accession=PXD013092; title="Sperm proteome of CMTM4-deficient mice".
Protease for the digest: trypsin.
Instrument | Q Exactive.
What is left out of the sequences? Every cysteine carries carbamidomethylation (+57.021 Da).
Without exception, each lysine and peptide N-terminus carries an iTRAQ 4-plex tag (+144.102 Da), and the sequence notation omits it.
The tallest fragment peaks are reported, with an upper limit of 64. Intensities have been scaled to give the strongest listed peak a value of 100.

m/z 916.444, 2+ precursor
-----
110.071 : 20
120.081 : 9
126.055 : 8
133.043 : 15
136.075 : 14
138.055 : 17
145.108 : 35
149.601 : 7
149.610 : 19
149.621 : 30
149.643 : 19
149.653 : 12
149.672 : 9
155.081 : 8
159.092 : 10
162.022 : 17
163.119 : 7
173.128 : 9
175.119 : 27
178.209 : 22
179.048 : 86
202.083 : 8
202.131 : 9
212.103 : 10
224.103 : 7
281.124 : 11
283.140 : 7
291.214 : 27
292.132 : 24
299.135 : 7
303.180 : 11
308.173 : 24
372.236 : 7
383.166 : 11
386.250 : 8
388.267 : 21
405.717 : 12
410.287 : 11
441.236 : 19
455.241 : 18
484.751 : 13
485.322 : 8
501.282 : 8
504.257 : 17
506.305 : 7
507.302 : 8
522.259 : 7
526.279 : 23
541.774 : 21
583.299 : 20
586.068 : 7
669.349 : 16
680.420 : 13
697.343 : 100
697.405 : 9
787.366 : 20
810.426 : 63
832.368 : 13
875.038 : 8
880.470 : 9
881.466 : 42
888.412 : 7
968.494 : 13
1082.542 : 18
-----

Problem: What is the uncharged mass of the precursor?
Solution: 1830.873 Da, from (m/z − 1.00728) × 2.

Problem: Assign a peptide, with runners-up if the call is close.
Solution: YFAGNLASGGAAGATSLC
Posterior probability: 0.99

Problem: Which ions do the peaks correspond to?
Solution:
y1 179.048
y2 292.132
b1 308.173
b2 455.241
b3 526.279
b4 583.299
b5 697.343
b6 810.426
b7 881.466
b8 968.494
b10 1082.542
a5 669.349
int. SGG 202.083
imm. F 120.081
imm. C(cam) 133.043
imm. Y 136.075
tag ion 145.108

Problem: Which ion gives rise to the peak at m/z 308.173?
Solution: That's b1 at m/z 308.173, in other words the first residue (Y), charge 1+.

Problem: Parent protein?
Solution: ADP/ATP translocase 1 (Slc25a4, P48962), residues 112 to 129; the same sequence is also encoded elsewhere (other genes: 1).

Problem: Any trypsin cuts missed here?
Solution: Zero missed sites.

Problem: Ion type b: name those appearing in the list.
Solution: b1, b2, b3, b4, b5, b6, b7, b8 and b10.